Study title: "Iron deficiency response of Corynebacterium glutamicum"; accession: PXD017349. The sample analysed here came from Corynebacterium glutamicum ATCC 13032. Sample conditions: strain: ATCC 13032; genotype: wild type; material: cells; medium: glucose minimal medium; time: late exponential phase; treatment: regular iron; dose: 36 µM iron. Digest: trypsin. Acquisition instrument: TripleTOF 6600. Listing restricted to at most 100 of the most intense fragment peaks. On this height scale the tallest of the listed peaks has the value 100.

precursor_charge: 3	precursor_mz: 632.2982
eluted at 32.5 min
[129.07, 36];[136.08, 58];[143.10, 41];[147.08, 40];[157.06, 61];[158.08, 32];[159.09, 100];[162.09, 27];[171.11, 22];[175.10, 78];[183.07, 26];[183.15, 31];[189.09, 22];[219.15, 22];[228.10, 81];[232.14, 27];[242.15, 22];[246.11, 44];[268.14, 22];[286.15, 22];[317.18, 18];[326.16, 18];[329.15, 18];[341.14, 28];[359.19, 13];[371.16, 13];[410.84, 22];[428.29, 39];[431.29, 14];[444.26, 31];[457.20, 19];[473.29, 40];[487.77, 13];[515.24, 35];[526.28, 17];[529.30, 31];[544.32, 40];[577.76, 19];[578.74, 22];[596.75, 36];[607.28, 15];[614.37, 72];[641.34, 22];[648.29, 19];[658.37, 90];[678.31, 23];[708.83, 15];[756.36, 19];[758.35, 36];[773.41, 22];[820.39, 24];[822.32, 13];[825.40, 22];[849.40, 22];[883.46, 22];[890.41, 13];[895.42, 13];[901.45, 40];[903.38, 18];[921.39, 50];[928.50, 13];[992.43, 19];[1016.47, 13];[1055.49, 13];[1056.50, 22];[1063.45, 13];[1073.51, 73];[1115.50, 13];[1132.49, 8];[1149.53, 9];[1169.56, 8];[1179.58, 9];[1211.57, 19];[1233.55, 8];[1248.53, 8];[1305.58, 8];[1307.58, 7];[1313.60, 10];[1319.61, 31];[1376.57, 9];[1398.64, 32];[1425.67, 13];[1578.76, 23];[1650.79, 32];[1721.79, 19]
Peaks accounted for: y_4 (473.29), y_5 +A (544.32), y_6 +N (658.37), y_7 +D (773.41), y_8 +Q (901.45), y_9 +D (1016.47), y_10 +G (1073.51), y_13 +YWR (1578.76), y_14++ +A (825.40), b_3 +SSA (246.11), y_2-NH3 (286.15), y_6-NH3 (641.34), y_7-NH3 (756.36), y_8-H2O (883.46), y_10-H2O (1055.49), y_10-NH3 (1056.50), y_11-H2O (1211.57), y_12-NH3 (1398.64), y_16-H2O++ (895.42), b_2-H2O (157.06), b_3-H2O (228.10), b_6-H2O (648.29), a_2 (147.08), internal AGL (242.15), internal WRGD (515.24), immonium Y (136.08), immonium W (159.09)
Possible identities:
1. SSAAYWRGDQDNAGLQR | confident
Mods: none
Molecular formula: C79H119N27O28
Mass error: +0.5 ppm
Backbone bonds with an ion: 9 of 16
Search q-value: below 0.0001
Organism: Corynebacterium glutamicum
Observed mass: 1893.873 Da
Residues the ladder does not order: S1-A3, Y5-R7, G14-R17